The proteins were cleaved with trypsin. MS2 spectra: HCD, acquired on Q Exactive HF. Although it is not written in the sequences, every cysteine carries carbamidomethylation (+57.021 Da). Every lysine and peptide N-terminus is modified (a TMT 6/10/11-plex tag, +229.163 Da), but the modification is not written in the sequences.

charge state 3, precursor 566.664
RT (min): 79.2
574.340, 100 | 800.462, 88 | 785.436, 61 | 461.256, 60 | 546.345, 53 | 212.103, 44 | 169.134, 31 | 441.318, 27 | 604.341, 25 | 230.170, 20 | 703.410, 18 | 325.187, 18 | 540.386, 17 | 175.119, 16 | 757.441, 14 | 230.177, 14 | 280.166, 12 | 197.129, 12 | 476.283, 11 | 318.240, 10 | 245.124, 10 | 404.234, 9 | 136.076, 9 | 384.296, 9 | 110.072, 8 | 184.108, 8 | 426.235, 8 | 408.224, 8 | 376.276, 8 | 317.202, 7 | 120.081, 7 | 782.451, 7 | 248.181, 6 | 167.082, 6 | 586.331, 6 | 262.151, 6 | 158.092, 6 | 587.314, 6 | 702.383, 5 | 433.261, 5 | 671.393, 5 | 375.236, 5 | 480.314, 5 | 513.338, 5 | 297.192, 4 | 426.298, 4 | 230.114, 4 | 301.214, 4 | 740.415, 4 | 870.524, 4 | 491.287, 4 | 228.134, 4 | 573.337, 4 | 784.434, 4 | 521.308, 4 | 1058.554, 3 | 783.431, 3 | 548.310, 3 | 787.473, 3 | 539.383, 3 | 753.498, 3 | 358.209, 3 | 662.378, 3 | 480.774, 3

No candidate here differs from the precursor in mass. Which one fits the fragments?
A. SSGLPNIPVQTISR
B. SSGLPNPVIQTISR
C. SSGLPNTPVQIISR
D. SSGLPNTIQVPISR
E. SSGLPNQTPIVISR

Candidate A, SSGLPNIPVQTISR. The number of matched b and y ions is 13 for A, 11 for B, 9 for C, 9 for D and 9 for E.

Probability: 99%
Ions assigned: 158.092 = y1-NH3 | 169.134 = PV-CO internal | 175.119 = y1 | 184.108 = PN-CO internal | 197.129 = PV internal | 212.103 = PN internal | 228.134 = NI internal | 230.114 = QT internal | 230.170 = cleaved tag | 245.124 = y2-NH3 | 262.151 = y2 | 317.202 = b1 | 325.187 = LPN internal | 358.209 = y3-NH3 | 375.236 = y3 | 404.234 = b2 | 426.235 = PVQT internal | 433.261 = a3 | 461.256 = b3 | 476.283 = y4 | 521.308 = PNIPV internal | 546.345 = a4 | 574.340 = b4 | 586.331 = y5-H2O | 587.314 = y5-NH3 | 604.341 = y5 | 671.393 = b5 | 703.410 = y6 | 757.441 = a6 | 782.451 = y7-H2O | 783.431 = y7-NH3 | 785.436 = b6 | 800.462 = y7